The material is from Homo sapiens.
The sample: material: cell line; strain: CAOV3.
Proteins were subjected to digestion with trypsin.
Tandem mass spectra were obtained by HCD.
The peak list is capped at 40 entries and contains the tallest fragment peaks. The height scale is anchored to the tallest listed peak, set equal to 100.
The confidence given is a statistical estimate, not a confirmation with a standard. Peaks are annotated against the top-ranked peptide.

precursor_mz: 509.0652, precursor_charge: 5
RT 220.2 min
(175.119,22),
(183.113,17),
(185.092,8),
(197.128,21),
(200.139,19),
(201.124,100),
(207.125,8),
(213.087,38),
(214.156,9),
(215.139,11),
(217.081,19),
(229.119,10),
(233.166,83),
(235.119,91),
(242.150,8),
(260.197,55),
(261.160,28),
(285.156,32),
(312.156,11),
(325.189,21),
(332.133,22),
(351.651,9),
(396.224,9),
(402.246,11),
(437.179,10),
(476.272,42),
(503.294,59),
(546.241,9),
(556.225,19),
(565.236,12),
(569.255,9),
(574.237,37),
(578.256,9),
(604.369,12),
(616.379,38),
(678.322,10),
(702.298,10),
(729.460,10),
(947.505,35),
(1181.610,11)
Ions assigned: y2 = 260.197, y4 = 476.272, y5 = 604.369, y8 = 947.505, y10 = 1181.610, b2 = 235.119, b4 = 437.179, b5 = 574.237, b6 = 702.298, b6++ = 351.651, b3-H2O = 332.133, b5-H2O = 556.225, a2 = 207.125, a5 = 546.241, int. IGN = 285.156, int. NLP = 325.189, int. PDSHQ = 565.236, int. PHEVD = 578.256, int. PDSHQL = 678.322
Likeliest peptide: HPDSHQLFIGNLPHEVDKSELK selected as M+1 (90%)
Mods: none
Precursor neutral mass: 2540.290 Da (M+1 peak)
Stretches of unproven order: H1-P2, D3-S4, L7-L12, P13-H14, E15-D17, S19-E20, L21-K22